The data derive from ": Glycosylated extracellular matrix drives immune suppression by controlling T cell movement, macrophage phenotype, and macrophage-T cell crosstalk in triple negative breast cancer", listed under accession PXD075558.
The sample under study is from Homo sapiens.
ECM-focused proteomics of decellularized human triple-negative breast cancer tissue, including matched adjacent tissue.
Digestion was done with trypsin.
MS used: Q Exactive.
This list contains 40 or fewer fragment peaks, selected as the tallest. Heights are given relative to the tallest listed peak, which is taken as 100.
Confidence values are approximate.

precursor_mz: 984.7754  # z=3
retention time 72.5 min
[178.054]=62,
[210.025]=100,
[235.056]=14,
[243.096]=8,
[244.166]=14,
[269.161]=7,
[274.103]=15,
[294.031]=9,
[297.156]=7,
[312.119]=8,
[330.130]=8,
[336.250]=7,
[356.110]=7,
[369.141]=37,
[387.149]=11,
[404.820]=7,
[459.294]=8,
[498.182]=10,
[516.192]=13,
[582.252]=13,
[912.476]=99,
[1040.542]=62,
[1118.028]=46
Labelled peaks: 244.17 = y2 | 912.48 = y10 | 1040.54 = y12 | 243.10 = b2 | 330.13 = b3 | 387.15 = b4 | 516.19 = b5 | 312.12 = b3-H2O | 369.14 = b4-H2O | 498.18 = b5-H2O | 274.10 = internal ESG | 297.16 = internal AGAP | 582.25 = internal PPGSQD
ID: [Acetyl]-AESGESGGPPGSQDSAAGAEGAGAPAAAASAEPK
Reliability: low, 60%
Observed mass: 2951.304 Da